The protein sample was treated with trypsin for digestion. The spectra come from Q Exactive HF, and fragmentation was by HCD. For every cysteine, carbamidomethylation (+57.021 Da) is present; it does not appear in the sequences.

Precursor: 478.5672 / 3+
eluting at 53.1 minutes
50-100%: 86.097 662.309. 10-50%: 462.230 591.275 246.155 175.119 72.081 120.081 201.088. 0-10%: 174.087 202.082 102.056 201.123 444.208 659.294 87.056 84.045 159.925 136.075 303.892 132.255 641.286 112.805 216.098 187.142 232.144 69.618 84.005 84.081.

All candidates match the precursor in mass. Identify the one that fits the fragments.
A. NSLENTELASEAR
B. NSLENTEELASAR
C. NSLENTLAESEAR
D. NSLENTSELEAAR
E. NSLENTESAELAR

(C)

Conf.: 99%
Marked peaks:
| m/z | ion |
|---|---|
| 86.097 | immonium L/I |
| 662.309 | y6 |
| 462.230 | y4 |
| 591.275 | y5 |
| 246.155 | y2 |
| 175.119 | y1 |
| 201.088 | internal AE |
| 174.087 | a2 |
| 202.082 | b2 |
| 102.056 | immonium E |
| 201.123 | internal SL |
| 444.208 | b4 |
| 659.294 | b6 |
| 87.056 | a1 |
| 84.045 | immonium E-H2O |
| 641.286 | b6-H2O |
| 216.098 | internal NT |